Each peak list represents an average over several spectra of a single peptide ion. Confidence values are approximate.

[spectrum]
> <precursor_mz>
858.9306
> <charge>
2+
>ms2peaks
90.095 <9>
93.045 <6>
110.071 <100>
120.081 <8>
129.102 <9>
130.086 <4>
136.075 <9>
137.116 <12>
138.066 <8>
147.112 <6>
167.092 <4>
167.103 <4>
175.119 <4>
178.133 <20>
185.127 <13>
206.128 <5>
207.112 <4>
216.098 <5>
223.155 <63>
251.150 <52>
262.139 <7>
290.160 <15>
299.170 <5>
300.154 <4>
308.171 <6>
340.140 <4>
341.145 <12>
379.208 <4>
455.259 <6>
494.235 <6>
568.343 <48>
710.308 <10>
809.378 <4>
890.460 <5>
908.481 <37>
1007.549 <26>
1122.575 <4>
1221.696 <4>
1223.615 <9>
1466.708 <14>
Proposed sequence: HLGADTDVPAGDIGVGGR[+10.0083]
Certainty: confident
Organism: Escherichia coli; Stretches of unproven order: H1-L2, P9-D12, G14-V15
Peaks accounted for: Imm-H 110.071; y1 185.127; a2 223.155; b2 251.150; b3-18 290.160; y3 299.170; b3 308.171; int. PAGD 341.145; b4 379.208; y5 455.259; b5 494.235; y6 568.343; b7 710.308; b8 809.378; y10 908.481; y11 1007.549; y12 1122.575; y13 1223.615; y16 1466.708

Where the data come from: The origin of the sample is Escherichia coli. Acquired with HCD fragmentation.